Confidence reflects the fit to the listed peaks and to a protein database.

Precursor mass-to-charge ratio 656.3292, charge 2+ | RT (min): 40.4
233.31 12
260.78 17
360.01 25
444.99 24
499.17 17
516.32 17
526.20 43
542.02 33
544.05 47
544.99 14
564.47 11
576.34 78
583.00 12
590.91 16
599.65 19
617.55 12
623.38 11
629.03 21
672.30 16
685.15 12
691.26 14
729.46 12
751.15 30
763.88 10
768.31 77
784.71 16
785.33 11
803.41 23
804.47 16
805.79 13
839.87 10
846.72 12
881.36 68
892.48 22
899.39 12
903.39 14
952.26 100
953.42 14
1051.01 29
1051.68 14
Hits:
1) LFVALQGC[Propionamide]M[Oxidation]DK [90%]
Modifications: propionamide on C8 and oxidation on M9
Matched intensity: 51%
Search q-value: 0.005
Protein match: Very long-chain specific acyl-CoA dehydrogenase, mitochondrial (Acadvl, P50544)
Protein positions: 471-481
Residues the ladder does not order: F2-V3, M9-K11
Peak identities:
y4	583.00
y6	768.31
y7	881.36
y8	952.26
y10^2	599.65
b3	360.01
b5	544.05
b6	672.30
b7	729.46
b8	903.39
y6-17	751.15
y9^2 or b5-18	526.20
b5 iso1	544.99
y8 iso1	953.42

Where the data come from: The origin of the sample is Mus musculus. Conditions of this sample: material: heart ventricle lysate. Protease: trypsin. Setup: LTQ Orbitrap Discovery, CID. Fragments were measured at unit resolution, so match them within 0.5 m/z.